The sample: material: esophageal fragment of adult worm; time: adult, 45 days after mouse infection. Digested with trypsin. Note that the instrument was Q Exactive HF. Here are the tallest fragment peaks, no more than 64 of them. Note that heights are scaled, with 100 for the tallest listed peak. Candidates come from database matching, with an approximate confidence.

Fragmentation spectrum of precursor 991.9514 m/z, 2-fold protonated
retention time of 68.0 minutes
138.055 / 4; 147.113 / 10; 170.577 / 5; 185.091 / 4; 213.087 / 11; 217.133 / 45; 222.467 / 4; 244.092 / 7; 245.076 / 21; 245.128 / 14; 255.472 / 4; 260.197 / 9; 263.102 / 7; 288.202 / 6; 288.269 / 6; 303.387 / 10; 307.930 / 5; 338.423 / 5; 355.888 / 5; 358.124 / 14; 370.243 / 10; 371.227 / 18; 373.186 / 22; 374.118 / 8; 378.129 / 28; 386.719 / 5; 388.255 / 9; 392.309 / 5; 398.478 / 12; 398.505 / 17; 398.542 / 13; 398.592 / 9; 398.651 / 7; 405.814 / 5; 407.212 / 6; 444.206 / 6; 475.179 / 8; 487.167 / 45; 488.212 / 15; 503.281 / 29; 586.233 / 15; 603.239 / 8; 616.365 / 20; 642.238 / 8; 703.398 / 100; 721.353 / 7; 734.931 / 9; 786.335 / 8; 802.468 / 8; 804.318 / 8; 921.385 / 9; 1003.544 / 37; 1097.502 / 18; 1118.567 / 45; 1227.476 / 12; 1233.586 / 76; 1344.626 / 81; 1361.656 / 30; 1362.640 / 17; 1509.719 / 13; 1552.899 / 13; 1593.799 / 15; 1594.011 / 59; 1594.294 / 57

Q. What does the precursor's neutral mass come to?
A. 1981.888 Da, obtained as 2 × (m/z − 1.00728).

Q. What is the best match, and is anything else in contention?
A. FDDPFQDDSNVSLDQLK 99%

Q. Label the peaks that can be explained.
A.
y1 147.113
internal-DP-28 185.091
internal-DP 213.087
internal-PF-28 217.133
internal-QD 244.092
internal-PF 245.128
y2 260.197
b2 263.102
y3-18 370.243
y3-17 371.227
internal-PFQ 373.186
b3 378.129
y3 388.255
internal-SLDQ 444.206
b4 475.179
internal-DPFQ 488.212
y4 503.281
internal-PFQDD 603.239
y5 616.365
y6 703.398
y7 802.468
y9 1003.544
y10 1118.567
y11 1233.586
y12-17 1344.626
y12 1361.656

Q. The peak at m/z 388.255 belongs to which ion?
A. The m/z 388.255 peak is y3, meaning the last 3 residues (QLK), charge 1+.